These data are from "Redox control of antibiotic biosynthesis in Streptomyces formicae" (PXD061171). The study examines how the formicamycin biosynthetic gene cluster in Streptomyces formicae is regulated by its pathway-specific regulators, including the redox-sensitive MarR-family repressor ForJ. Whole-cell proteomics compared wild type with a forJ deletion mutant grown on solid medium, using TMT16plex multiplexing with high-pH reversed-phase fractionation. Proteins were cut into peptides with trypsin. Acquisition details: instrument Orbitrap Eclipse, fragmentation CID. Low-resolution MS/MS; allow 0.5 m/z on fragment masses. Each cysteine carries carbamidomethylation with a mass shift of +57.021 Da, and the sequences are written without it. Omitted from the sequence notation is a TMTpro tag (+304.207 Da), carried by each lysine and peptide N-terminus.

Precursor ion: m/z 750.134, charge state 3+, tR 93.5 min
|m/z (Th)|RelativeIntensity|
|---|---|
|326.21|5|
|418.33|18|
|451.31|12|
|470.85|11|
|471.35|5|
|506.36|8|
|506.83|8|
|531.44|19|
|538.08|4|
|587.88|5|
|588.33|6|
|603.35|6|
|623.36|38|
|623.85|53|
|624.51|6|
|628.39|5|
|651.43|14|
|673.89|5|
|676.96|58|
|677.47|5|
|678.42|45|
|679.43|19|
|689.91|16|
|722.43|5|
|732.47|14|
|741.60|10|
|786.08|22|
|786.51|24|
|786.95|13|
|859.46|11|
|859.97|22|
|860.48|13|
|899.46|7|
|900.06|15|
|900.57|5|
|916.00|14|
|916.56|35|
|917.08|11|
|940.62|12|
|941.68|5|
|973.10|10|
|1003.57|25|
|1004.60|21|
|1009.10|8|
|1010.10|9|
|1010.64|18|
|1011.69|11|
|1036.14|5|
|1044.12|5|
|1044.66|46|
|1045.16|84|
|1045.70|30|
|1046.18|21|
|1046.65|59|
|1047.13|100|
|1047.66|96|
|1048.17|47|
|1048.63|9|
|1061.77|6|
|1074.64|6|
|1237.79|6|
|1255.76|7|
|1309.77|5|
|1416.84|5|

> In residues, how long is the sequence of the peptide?
Peptide length = 12 residues.

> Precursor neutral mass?
2247.380 Da [(m/z − 1.00728) × 3].

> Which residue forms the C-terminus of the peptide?
That is lysine (K).

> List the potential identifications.
LLFPLDAYAGKK (prob. 0.99)

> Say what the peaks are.
y6 2+ (623.85); b3 (678.42); b6 (1003.57); y10 2+ (859.97); y9 2+ (786.08); b3 isotope (679.43); b2 (531.44); b1 (418.33); y11 2+ (916.00); y3 (940.62); y1 (451.31); y3 2+ (470.85); y4 2+ (506.36); b11 2+ (899.46); b8 (1237.79); b7 (1074.64); y3 isotope (941.68); y5 2+ (587.88); b7 2+ (538.08)

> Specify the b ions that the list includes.
b1, b2, b3, b6, b7, b8 and b11.

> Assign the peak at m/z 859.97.
m/z 859.97 corresponds to y10 2+, i.e. the last 10 residues (FPLDAYAGKK), charge 2+.

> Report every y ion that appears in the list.
y1, y3, y4, y5, y6, y9, y10 and y11.

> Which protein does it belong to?
Putative secreted protease (KY5_3060c, A0A291Q939), residues 562 to 573.